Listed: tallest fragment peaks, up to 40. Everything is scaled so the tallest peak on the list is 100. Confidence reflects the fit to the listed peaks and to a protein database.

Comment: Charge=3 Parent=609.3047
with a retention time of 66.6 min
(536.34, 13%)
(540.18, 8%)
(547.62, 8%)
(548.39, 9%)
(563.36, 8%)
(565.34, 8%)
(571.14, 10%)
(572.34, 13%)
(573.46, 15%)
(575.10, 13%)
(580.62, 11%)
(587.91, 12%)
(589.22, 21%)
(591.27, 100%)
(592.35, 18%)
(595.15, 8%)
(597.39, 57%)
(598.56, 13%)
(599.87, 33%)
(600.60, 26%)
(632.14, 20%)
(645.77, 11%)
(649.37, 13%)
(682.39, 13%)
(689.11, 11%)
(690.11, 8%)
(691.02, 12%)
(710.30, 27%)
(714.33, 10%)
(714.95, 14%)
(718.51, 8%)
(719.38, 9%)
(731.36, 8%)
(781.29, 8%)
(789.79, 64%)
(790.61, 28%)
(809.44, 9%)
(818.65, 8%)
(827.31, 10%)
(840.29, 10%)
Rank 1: ATSEAEAAFGNGALFLEK
Match confidence: very likely
Elemental formula: C81H124N20O28
Bond coverage: 4 of 17
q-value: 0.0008
Ions assigned: 536.34 y4, 548.39 y10++, 589.22 b6 or b13++, 645.77 b14++, 649.37 y5, 719.38 y14++ or b15++, 731.36 b8, 827.31 y16++

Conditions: Organism: Magallana gigas. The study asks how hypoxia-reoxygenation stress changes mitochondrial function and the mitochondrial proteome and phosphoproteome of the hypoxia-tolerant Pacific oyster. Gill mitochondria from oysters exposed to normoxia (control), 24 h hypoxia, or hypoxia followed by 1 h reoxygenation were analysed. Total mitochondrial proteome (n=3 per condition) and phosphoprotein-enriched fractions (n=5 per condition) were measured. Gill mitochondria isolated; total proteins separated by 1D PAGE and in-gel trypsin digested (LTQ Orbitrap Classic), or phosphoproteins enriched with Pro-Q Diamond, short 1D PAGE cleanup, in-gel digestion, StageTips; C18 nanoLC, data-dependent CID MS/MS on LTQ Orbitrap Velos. The sample: material: gill mitochondria. The digestion used trypsin. Which fragmentation method? CID. Fragment m/z values are accurate only to about 0.5.